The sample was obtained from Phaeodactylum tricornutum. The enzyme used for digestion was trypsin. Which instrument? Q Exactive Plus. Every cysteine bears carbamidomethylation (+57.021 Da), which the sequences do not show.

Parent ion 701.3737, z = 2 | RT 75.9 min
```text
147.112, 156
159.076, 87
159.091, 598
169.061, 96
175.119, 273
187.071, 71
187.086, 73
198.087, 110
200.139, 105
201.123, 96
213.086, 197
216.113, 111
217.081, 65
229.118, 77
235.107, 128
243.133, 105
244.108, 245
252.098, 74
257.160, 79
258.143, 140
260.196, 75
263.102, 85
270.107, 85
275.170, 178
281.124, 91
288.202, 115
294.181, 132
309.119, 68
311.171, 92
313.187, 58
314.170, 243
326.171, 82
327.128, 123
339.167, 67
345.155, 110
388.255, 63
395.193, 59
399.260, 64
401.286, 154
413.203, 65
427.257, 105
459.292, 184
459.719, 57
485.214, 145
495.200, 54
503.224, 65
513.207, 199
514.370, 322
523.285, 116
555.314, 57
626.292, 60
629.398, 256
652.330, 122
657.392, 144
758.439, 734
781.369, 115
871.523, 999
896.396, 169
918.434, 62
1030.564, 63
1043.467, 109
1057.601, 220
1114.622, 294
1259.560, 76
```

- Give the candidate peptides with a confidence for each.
  1. EGTGWLEDILIR - firm

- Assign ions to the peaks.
  y1 +R 175.119 | y2 +I 288.202 | y3 +L 401.286 | y4 +I 514.370 | y5 +D 629.398 | y6 +E 758.439 | y7 +L 871.523 | y8 +W 1057.601 | y9 +G 1114.622 | b2 +EG 187.071 | y7-H2O^2+ 427.257 | b2-H2O 169.061 | b3-H2O 270.107 | b4-H2O 327.128 | b5-H2O 513.207 | b6-H2O 626.292 | a2 159.076 | DI-CO internal 201.123 | GW-CO internal 216.113 | DI internal 229.118 | LE internal 243.133 | GW internal 244.108 | TGW internal 345.155 | immonium W 159.091

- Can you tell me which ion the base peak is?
  The peak at m/z 871.523 belongs to y7, i.e. the last 7 residues (LEDILIR), charge 1+.

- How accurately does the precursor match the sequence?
  Calculation gives m/z 701.3723, hence an error of +2.0 ppm.